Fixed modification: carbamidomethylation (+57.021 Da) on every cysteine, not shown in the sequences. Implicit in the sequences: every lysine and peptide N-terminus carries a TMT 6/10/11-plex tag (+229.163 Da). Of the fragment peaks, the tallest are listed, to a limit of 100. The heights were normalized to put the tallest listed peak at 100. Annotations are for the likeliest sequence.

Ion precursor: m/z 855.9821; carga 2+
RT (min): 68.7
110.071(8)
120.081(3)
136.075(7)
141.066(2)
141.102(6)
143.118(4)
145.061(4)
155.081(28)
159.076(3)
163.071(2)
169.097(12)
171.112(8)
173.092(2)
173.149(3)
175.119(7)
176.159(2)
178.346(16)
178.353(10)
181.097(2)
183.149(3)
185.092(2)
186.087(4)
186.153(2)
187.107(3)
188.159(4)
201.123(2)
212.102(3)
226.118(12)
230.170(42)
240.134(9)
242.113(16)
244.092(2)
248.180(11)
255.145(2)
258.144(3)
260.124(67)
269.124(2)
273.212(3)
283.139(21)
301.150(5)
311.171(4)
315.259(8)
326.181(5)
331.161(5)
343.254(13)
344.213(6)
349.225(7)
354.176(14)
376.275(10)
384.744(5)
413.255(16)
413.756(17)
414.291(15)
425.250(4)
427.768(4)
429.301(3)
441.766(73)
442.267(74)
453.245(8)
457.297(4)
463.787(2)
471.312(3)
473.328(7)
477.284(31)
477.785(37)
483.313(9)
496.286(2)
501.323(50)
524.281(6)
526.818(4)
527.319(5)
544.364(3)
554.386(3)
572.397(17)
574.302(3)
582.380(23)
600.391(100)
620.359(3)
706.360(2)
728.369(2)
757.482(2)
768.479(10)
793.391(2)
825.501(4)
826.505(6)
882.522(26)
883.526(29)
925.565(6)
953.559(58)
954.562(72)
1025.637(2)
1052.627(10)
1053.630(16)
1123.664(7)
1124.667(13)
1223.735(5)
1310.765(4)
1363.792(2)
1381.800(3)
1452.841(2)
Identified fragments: 163.071 [y2 +GS], 260.124 [y3 +P], 331.161 [y4 +A], 343.254 [b1 +L], 414.291 [b2 +A], 501.323 [b3 +S], 600.391 [b4 +V], 768.479 [b6 +PA], 825.501 [b7 +G], 882.522 [b8 +G], 953.559 [b9 +A], 1052.627 [b10 +V], 1123.664 [b11 +A], 145.061 [y2-H2O], 242.113 [y3-H2O], 483.313 [b3-H2O], 582.380 [b4-H2O], 315.259 [a1], 473.328 [a3], 572.397 [a4], 925.565 [a9], 186.087 [int. AGG], 226.118 [int. PAG], 240.134 [int. AAP], 258.144 [int. ASV], 283.139 [int. PAGG], 354.176 [int. PAGGA], 453.245 [int. PAGGAV], 230.170 [tag ion], 883.526 [b8 iso1]
ID: LASVPAGGAVAVSAAPGS, almost certain
Precursor error: -1.1 ppm | Intensity explained: 48% | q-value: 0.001 | Neutral mass: 1709.950 Da | Order not shown by the fragments: P5-A6, V12-A14, G17-S18

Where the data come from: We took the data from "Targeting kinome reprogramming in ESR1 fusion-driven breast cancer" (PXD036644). Organisms in this study: Homo sapiens and Mus musculus. Sample conditions: material: patient-derived xenograft tumor; clinical group: ER-positive breast cancer; fraction: 04. Enzyme used for proteolysis: trypsin. Acquisition: HCD on LTQ Orbitrap.